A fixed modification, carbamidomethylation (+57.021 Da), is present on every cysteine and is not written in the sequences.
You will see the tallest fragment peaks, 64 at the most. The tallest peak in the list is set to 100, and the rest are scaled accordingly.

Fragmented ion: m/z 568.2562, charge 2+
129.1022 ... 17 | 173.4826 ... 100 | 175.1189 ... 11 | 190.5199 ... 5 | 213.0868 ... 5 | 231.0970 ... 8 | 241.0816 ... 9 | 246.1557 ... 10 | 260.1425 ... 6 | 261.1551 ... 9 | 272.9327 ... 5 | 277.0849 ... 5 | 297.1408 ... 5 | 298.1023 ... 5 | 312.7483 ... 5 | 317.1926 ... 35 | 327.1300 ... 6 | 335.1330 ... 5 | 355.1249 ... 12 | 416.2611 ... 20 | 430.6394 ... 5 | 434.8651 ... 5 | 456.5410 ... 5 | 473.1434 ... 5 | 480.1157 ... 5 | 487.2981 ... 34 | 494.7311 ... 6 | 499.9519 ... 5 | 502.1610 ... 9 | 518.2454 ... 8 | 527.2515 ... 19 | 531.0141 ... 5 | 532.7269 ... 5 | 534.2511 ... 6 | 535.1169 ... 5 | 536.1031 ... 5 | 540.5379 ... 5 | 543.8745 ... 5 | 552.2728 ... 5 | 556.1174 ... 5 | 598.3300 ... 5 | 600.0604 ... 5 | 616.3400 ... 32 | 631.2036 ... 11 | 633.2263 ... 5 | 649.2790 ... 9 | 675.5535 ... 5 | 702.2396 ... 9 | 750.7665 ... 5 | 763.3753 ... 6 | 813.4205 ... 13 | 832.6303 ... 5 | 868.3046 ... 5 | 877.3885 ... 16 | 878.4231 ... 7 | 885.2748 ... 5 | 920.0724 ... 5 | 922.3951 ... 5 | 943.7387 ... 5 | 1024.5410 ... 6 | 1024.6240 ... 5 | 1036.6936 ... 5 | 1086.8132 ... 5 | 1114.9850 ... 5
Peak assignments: 175.1189 y1+ | 246.1557 y2+ | 317.1926 y3+ | 416.2611 y4+ | 487.2981 y5+ | 616.3400 y6+ | 763.3753 y7+ | 598.3300 y6-H2O+ | 813.4205 y9-CH4SO+ | 494.7311 y10-H2O++ | 241.0816 b2-H2O+ | 298.1023 b3-H2O+ | 355.1249 b4-H2O+ | 502.1610 b5-H2O+ | 631.2036 b6-H2O+ | 702.2396 b7-H2O+ | 231.0970 a2+
Assignment: EEGGM(+15.99)EAVAAR
Assignment confidence: 0.99
Formula: C44H74N14O19S; Theoretical neutral mass: 1134.4975 Da; Precursor mass error: +0.3 ppm; Bonds covered: 7 of 10; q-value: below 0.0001; Order not fixed by the main ion series: E1-G4

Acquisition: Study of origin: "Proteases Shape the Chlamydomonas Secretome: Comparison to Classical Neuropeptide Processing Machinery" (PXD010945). Sampled organism(s): Chlamydomonas reinhardtii. Sample conditions: material: soluble secretome of mating gametes; extract: SDS-PAGE gel slice, tryptic digest. Protease: trypsin. The peptide ions were fragmented by HCD; the mass spectrometer was Orbitrap Fusion.